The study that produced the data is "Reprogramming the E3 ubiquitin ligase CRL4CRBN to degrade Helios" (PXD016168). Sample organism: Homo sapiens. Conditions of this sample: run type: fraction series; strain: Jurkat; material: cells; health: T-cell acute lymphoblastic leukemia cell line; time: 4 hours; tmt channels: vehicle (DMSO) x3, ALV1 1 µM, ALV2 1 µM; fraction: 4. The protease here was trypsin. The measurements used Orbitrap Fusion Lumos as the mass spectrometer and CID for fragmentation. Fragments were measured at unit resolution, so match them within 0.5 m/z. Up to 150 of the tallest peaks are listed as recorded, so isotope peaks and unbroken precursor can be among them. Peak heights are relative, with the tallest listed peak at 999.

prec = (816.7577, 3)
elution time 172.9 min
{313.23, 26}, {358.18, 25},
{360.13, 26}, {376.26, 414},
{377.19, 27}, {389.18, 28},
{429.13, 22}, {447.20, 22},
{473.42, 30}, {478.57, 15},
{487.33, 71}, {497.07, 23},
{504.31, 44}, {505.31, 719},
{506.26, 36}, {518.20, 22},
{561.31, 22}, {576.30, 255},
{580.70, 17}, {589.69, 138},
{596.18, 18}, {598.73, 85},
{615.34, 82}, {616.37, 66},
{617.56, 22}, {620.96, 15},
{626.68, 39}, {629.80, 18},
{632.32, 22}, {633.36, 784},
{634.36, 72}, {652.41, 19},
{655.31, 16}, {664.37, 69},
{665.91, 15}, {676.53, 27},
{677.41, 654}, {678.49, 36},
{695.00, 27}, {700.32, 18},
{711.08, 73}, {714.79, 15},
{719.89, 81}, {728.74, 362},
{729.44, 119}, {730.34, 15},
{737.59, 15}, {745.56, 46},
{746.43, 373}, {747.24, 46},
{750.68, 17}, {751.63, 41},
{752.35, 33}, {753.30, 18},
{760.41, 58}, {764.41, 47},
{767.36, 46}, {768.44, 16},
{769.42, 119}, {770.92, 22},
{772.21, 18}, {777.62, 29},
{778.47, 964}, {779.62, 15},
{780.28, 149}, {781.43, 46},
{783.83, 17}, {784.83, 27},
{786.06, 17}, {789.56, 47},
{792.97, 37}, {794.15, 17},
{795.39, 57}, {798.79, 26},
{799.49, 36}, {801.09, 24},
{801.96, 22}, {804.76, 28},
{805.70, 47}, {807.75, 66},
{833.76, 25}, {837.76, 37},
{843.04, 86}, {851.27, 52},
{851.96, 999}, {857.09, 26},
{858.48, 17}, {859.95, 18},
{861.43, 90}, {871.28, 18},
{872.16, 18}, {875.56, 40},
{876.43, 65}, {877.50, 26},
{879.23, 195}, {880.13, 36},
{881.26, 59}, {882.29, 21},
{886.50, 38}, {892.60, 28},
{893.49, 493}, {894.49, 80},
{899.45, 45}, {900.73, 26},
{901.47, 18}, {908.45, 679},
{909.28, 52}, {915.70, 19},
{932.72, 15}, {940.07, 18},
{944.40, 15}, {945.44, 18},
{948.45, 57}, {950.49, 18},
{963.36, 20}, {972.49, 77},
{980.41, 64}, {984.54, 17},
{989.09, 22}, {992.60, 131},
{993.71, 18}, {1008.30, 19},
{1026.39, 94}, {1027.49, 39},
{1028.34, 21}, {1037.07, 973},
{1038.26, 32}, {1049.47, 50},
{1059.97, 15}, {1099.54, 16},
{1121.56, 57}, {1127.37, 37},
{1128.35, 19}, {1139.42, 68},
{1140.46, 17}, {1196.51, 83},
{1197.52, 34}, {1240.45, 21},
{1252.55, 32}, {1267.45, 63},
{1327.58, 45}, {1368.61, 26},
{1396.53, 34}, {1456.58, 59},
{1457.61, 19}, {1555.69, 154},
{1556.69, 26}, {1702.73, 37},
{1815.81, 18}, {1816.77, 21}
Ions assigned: 376.26: y1 +K[TMT6plex]; 505.31: y2 +E; 633.36: y3 +Q; 746.43: y4 +L; 893.49: y5 +F; 992.60: y6 +V; 1121.56: y7 +E; 561.31: y7(2+); 886.50: y13(2+); 358.18: b1 +[TMT6plex]-Q; 576.30: b3 +AF; 677.41: b4 +T; 861.43: b6 +PS; 948.45: b7 +S; 1049.47: b8 +T; 1196.51: b9 +M[Oxidation]; 598.73: b9(2+); 1327.58: b10 +M; 664.37: b10(2+); 1456.58: b11 +E; 728.74: b11(2+); 1555.69: b12 +V; 778.47: b12(2+); 1702.73: b13 +F; 851.96: b13(2+); 1815.81: b14 +L; 908.45: b14(2+); 972.49: b15(2+) +Q; 1037.07: b16(2+) +E; 487.33: y2-H2O; 615.34: y3-H2O; 729.44: y4-NH3; 875.56: y5-H2O; 876.43: y5-NH3; 589.69: b9-H2O(2+); 719.89: b11-H2O(2+); 769.42: b12-H2O(2+); 843.04: b13-H2O(2+); 377.19: y1 isotope; 506.26: y2 isotope; 634.36: y3 isotope; 678.49: b4 isotope; 730.34: y4-NH3 isotope; 747.24: y4 isotope; 877.50: y5-NH3 isotope; 894.49: y5 isotope; 993.71: y6 isotope; 1197.52: b9 isotope; 1457.61: b11 isotope; 1556.69: b12 isotope; 1816.77: b14 isotope
Proposed peptide: [TMT6plex]-QAFTPSSTM[Oxidation]MEVFLQEK[TMT6plex]
Chance of being right: 0.98
Modifications: a TMT 6/10/11-plex tag on the N-terminus, oxidation on M9 and a TMT 6/10/11-plex tag on K17
Chemical formula: C103[13C]8H176N22[15N]2O33S2
Precursor mass error: +1.2 ppm
Explained intensity: 76%
Bonds covered: 14 of 16
Neutral mass: 2447.251 Da
Order taken from the database: A2-F3, P5-S6